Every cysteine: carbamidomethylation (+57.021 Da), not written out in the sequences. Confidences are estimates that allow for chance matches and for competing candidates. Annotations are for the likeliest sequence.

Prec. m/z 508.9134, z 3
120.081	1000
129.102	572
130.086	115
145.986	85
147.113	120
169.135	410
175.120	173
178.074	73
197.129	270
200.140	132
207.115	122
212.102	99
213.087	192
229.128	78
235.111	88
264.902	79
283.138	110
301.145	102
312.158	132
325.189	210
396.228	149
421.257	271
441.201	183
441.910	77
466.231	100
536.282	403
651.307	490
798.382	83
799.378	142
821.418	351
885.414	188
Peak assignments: 175.12 y(1) +R, 421.26 y(3) +FV, 536.28 y(4) +D, 651.31 y(5) +D, 798.38 y(6) +F, 885.41 y(7) +S, 200.14 b(2) +AK, 312.16 b(6)-NH3++, 207.12 internal SF-CO, 213.09 internal PD, 235.11 internal SF, 441.20 internal PDVE, 120.08 Imm-F
Peptide candidates:
  AKPDVESFDDFVR (prob. 99%)
Monoisotopic mass: 1523.7256 Da | Precursor error: -4.7 ppm | Explained intensity: 52% | Backbone bonds with an ion: 7 of 12 | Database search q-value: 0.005 | Protein match: DNA, SC001 (AO090001000447, Q2UNA0) | Protein's organism: Aspergillus oryzae | Neutral mass: 1523.718 Da | Order not fixed by the main ion series: A1-K2, P3-E6, F11-V12

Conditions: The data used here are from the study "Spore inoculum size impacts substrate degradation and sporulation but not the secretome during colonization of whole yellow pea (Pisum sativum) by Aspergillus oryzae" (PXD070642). The study covers Lathyrus oleraceus and Aspergillus oryzae RIB40. Sample conditions: material: aqueous extract of colonized pea; time: 7 days; medium: whole yellow pea (solid-state fermentation). Digestion protease: trypsin. Mass spectrometer: Orbitrap Exploris 480.